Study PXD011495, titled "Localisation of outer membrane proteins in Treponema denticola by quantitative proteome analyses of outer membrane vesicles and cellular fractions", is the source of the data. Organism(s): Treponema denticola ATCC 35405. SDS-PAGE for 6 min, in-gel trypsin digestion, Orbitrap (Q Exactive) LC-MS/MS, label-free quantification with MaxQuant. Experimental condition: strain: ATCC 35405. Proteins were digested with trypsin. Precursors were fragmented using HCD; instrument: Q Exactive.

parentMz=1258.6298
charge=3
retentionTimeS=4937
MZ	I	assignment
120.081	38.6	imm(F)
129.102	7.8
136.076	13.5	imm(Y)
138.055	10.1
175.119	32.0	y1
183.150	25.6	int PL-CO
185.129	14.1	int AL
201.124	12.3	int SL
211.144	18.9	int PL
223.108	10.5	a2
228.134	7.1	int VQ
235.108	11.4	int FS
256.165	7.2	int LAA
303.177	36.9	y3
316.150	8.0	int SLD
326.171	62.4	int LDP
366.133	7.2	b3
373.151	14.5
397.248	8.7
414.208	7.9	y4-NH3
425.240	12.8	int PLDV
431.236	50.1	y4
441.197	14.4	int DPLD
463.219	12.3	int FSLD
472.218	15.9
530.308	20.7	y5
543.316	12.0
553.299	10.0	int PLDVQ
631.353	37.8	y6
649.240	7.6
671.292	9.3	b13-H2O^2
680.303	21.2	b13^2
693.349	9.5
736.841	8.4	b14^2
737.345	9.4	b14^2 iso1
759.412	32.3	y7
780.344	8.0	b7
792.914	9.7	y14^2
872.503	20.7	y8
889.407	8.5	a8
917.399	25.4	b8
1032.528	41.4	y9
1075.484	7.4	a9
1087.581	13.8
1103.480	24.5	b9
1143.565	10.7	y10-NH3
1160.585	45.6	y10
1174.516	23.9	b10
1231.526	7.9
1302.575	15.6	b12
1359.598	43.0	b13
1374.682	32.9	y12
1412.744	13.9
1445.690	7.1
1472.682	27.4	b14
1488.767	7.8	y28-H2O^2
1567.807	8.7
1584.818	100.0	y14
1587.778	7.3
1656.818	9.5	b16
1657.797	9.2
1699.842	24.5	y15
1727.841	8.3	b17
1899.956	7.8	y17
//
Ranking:
#1 SYDTEALHWAGAGILAAFSLDPLDVQC[Carbamidomethyl]LQTVQGAR | very strong, 99%
Modified residues: carbamidomethylation on C27
Elemental formula: C167H257N45O53S
Calculated monoisotopic mass: 3772.8519 Da
Bonds covered: 23 of 34
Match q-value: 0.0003
Protein: Lipoprotein, putative (TDE_1021, Q73NY0)
Protein's organism: Treponema denticola
Precursor neutral mass: 3772.868 Da
Order not shown by the fragments: S1-D3, T4-L7, G11-A12, L15-A16, S19-L20, P22-L23, D24-V25, G33-A34